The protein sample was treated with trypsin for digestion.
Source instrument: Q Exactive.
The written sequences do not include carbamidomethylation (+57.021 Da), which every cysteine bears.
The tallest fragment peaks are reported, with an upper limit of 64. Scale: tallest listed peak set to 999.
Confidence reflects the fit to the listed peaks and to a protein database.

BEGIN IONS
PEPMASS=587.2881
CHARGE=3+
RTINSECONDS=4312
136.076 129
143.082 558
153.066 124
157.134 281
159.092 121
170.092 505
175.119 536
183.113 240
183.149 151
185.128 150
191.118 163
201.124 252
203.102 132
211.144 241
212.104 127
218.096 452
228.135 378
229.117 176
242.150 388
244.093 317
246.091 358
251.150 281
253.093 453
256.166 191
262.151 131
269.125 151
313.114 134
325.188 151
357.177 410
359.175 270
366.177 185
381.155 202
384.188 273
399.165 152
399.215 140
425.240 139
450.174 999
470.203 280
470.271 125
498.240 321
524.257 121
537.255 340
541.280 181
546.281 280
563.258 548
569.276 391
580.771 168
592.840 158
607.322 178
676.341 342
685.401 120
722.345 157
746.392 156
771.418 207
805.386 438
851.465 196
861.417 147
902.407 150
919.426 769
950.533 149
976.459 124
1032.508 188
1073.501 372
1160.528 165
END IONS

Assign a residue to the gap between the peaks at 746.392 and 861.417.
The spacing comes out at 115.025. That corresponds to aspartate (D), residue mass 115.027.

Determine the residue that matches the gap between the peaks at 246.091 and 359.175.
With a residue mass of 113.084, leucine or isoleucine (L/I) matches the gap of 113.084.

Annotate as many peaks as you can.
[(175.119, "y1"), (262.151, "y2"), (399.215, "y3"), (546.281, "y4"), (746.392, "y6"), (861.417, "y7"), (976.459, "y8"), (1073.501, "y9"), (537.255, "y9²⁺"), (1160.528, "y10"), (580.771, "y10²⁺"), (246.091, "b2"), (359.175, "b3"), (470.203, "b4-NH3"), (218.096, "a2")]

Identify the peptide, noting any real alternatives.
{"NMLQLSPDDTVFHSR": "high"}

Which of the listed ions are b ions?
b2 and b3.

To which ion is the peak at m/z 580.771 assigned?
It is y10²⁺ at m/z 580.771: the last 10 residues (SPDDTVFHSR), charge 2+.

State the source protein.
Histidine utilization repressor (Pden_4940, A1BBV6), residues 118 to 132.

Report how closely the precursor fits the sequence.
The theoretical m/z is 587.2859, which gives an error of +3.7 ppm.